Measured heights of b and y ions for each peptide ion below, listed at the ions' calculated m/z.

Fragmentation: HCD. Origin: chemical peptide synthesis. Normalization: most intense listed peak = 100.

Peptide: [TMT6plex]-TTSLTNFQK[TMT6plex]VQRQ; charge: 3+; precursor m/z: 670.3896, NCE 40
- (147.08 19) (y1)
- (303.18 28) (y2)
- (331.22 56) (b1)
- (431.24 22) (y3)
- (432.27 40) (b2)
- (508.31 13) (y6^2)
- (519.30 100) (b3)
- (530.30 28) (y4)
- (581.85 13) (y7^2)
- (632.38 73) (b4)
- (689.39 39) (y9^2)
- (733.43 60) (b5)
- (740.43 47) (b9^2)
- (745.94 16) (y10^2)
- (789.45 14) (y11^2)
- (789.97 23) (b10^2)
- (839.98 39) (y12^2)
- (847.47 49) (b6)
- (854.00 40) (b11^2)
- (887.56 28) (y5)
- (994.54 19) (b7)
- (1015.62 15) (y6)
- (1122.60 16) (b8)

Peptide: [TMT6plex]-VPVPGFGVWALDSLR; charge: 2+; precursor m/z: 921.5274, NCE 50
- (175.12 88) (y1)
- (288.20 11) (y2)
- (329.24 100) (b1)
- (375.24 74) (y3)
- (426.29 19) (b2)
- (490.26 6) (y4)
- (525.36 15) (b3)
- (603.35 3) (y5)
- (674.38 4) (y6)
- (679.43 4) (b5)
- (826.50 1) (b6)
- (860.46 3) (y7)
- (883.52 3) (b7)
- (982.59 1) (b8)
- (1016.55 1) (y9)

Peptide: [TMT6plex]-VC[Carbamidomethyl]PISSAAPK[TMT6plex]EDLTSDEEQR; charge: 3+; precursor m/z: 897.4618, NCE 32
- (175.12 29) (y1)
- (303.18 76) (y2)
- (329.24 76) (b1)
- (432.22 24) (y3)
- (489.27 59) (b2)
- (561.26 76) (y4)
- (699.41 18) (b4)
- (735.43 18) (b10^2)
- (763.32 6) (y6)
- (786.44 12) (b5)
- (799.95 24) (b11^2)
- (838.42 88) (y12^2)
- (857.47 100) (b12^2)
- (864.37 12) (y7)
- (873.47 12) (b6)
- (873.94 29) (y13^2)
- (909.46 12) (y14^2)
- (914.01 12) (b13^2)
- (944.51 18) (b7)
- (952.97 6) (y15^2)
- (977.45 47) (y8)
- (996.49 12) (y16^2)
- (1015.54 35) (b8)
- (1065.56 35) (b16^2)
- (1101.56 35) (y18^2)
- (1181.57 29) (y19^2)
- (1194.60 18) (b18^2)
- (1221.52 6) (y10)
- (1258.63 12) (b19^2)